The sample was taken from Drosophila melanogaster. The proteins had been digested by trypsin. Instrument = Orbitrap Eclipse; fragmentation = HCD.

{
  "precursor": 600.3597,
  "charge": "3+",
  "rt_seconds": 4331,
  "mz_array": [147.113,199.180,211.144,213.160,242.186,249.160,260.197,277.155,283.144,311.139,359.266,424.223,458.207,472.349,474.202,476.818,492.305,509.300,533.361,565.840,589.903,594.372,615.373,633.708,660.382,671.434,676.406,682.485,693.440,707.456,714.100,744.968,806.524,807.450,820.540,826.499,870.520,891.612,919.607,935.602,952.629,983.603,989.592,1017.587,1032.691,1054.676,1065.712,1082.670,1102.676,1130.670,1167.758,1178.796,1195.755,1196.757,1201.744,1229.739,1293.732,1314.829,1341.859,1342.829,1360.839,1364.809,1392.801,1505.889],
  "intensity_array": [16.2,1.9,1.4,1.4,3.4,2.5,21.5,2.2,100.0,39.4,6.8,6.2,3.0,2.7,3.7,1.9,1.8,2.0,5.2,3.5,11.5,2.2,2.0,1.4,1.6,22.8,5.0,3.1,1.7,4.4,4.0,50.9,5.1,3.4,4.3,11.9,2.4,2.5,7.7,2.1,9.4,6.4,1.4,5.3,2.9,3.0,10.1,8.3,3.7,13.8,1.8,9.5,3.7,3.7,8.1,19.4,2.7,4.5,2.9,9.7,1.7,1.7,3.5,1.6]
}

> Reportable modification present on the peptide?
No modification to report.

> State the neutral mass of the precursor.
Result 1798.057 Da; calc: (m/z − 1.00728) × 3.

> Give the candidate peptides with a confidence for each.
1. FYFYLINRPILVLK, very strong

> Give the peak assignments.
283.144 = a2+; 744.968 = y12++; 311.139 = b2+; 671.434 = y11++; 260.197 = y2+; 147.113 = y1+; 826.499 = y13++; 589.903 = y10++; 1065.712 = y9+; 1178.796 = y10+; 952.629 = y8+; 359.266 = y3+; 424.223 = int FYL; 533.361 = y9++; 474.202 = int YFY; 242.186 = y2-H2O+; 682.485 = y6+; 458.207 = b3+; 1341.859 = y11+; 472.349 = y4+; 249.160 = int YL-CO; 277.155 = int YL; 935.602 = y8-NH3+; 476.818 = y8++; 211.144 = int PI; 213.160 = int LV

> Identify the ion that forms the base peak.
m/z 283.144 represents a2+, namely the first 2 residues (FY), charge 1+, minus CO.

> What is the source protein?
Protein singed (sn, Q24524), residues 392 to 405.

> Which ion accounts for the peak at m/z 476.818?
m/z 476.818 is y8++: the last 8 residues (NRPILVLK), charge 2+.